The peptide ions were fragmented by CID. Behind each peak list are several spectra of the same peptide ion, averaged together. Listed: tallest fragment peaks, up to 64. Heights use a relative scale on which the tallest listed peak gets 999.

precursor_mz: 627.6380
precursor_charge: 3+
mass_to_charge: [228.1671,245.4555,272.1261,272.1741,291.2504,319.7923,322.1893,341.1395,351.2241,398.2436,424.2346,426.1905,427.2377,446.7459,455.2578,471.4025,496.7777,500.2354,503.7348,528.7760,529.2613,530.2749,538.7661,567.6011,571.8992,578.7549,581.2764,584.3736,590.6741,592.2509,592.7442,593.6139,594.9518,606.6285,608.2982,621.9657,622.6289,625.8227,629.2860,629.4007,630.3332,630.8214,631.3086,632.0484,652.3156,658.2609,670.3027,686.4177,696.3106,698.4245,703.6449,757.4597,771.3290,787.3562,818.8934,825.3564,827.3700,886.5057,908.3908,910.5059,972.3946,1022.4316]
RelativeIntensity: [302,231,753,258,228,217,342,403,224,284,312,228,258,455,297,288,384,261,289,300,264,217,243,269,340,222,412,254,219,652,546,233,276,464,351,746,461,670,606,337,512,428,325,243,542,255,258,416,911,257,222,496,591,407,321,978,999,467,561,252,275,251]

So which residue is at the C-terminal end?
Arginine (R)

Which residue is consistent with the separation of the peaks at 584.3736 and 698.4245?
For a gap of 114.0509, the match is asparagine (N), with residue mass 114.0429.

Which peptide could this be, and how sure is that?
VKIKDNPNM(+15.99)EDC(+57.02)VFR
Probability correct: 99%
Close rivals: n/a

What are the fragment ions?
827.3700,y13++
825.3564,y6+
696.3106,y5+
621.9657,precursor-NH3+++
592.2509,y9++
908.3908,y7-CH4SO+
592.7442,y9++ M+1
446.7459,b8-NH3++
581.2764,y4+
322.1893,y2+
228.1671,b2+
528.7760,b9++
455.2578,b8++
398.2436,b7++
972.3946,y7+
698.4245,b6+
584.3736,b5+
1022.4316,y8-CH4SO+

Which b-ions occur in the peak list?
b2, b5, b6, b7, b8 and b9.

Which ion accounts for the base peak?
What appears at m/z 827.3700 is y13++, namely the last 13 residues (IKDNPNMEDCVFR), charge 2+.

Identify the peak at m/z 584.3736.
m/z 584.3736 is labelled b5+, which refers to the first 5 residues (VKIKD), charge 1+.

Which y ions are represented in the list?
y2, y4, y5, y6, y7, y9 and y13.